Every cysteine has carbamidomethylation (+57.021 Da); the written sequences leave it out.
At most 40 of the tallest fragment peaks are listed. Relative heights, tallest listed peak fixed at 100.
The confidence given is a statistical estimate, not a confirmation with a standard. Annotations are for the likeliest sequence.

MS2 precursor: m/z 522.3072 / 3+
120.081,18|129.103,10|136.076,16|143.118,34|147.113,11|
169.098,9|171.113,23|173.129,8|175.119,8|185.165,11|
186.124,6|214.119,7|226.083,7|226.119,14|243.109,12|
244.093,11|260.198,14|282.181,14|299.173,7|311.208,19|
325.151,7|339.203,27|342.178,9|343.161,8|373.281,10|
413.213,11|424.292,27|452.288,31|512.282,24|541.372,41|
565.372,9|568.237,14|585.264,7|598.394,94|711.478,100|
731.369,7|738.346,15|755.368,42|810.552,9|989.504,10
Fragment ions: 147.113 y(1) | 260.198 y(2) | 373.281 y(3) | 541.372 y(5) | 598.394 y(6) | 711.478 y(7) | 810.552 y(8) | 171.113 b(2) | 299.173 b(3) | 413.213 b(4) | 512.282 b(5) | 755.368 b(7) | 129.103 y(1)-H2O | 738.346 b(7)-NH3 | 143.118 a(2) | 169.098 internal-PA | 186.124 internal-NV-CO | 214.119 internal-NV | 226.083 internal-NE-H2O | 226.119 internal-GPA | 243.109 internal-QN | 244.093 internal-NE | 282.181 internal-PAL | 325.151 internal-VNE-H2O | 339.203 internal-IGPA | 342.178 internal-VQN | 343.161 internal-VNE
Peptide call: AVQNVNEVIGPALIK (near certain)
Modifications: none | Chemical formula: C70H121N19O21 | Calculated monoisotopic mass: 1563.8984 Da | Explained intensity: 76% | Backbone bonds with an ion: 11 of 14 | Protein match: Enolase (SMACR_00379, A0A8S8ZQ61)

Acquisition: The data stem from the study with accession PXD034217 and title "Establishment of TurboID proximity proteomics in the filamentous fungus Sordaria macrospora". The sample was sourced from Sordaria macrospora. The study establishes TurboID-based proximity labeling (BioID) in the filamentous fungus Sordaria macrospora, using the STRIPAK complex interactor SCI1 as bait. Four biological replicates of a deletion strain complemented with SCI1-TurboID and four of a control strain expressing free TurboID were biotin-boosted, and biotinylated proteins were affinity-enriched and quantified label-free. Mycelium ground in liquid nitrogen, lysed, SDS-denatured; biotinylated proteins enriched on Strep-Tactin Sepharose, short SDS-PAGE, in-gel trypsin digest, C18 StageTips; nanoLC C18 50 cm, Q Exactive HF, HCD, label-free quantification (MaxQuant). Recorded for this sample: material: mycelium; medium: Sordaria Westergaard's medium with 50 nM biotin and 40 mg/L arginine; time: 4 days growth; treatment: biotin boost 10 µM, 30 min; extract: biotin affinity purification (Strep-Tactin). Protease for the digest: trypsin. The data come from Q Exactive HF. Where isotope peaks gave a fragment's charge, it was converted to its singly charged m/z.